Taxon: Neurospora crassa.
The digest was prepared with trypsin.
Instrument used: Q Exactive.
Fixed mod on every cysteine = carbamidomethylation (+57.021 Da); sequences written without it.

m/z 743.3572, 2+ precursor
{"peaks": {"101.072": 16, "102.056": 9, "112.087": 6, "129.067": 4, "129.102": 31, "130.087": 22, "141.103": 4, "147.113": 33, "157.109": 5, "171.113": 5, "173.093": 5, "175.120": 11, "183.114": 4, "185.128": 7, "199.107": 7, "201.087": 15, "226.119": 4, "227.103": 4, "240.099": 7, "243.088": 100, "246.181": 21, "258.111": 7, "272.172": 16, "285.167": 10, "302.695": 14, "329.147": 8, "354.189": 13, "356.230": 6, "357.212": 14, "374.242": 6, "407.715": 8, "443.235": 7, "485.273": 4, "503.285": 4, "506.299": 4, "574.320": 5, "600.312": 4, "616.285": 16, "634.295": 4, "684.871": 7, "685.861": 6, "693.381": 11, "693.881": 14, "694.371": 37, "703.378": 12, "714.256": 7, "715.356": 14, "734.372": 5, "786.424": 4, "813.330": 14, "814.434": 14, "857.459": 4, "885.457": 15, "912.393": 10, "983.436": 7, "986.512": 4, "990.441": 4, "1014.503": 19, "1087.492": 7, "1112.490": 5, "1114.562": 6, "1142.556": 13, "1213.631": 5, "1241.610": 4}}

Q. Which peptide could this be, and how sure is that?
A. RQS(+79.97)FDVVAEQVK
Probability: 0.99

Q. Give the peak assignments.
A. 147.11 y1+; 246.18 y2+; 374.24 y3+; 503.29 y4+; 574.32 y5+; 285.17 b2+; 714.26 b5+; 813.33 b6+; 912.39 b7+; 983.44 b8+; 1112.49 b9+; 129.10 y1-H2O+; 130.09 y1-NH3+; 356.23 y3-H2O+; 357.21 y3-NH3+; 485.27 y4-H2O+; 354.19 b3-H3PO4+; 616.29 b5-H3PO4+; 715.36 b6-H3PO4+; 407.72 b7-H3PO4++; 885.46 b8-H3PO4+; 443.24 b8-H3PO4++; 1014.50 b9-H3PO4+; 1142.56 b10-H3PO4+; 694.37 p-H3PO4++; 171.11 int VA; 173.09 int AE-CO; 201.09 int AE; 240.10 int EQ-H2O; 258.11 int EQ; 329.15 int AEQ; 101.07 immonium Q; 102.06 immonium E; 112.09 immonium R-NH3

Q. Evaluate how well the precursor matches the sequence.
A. Calculation gives m/z 743.3585, hence an error of -1.8 ppm.

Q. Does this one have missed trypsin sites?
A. The count is 1, after R1.

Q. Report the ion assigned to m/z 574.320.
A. The ion observed at m/z 574.320 is y5+. It represents the last 5 residues (AEQVK), charge 1+.

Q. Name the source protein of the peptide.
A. Transmembrane protein UsgS (NCU02360, Q7S4W6), residues 10 to 21.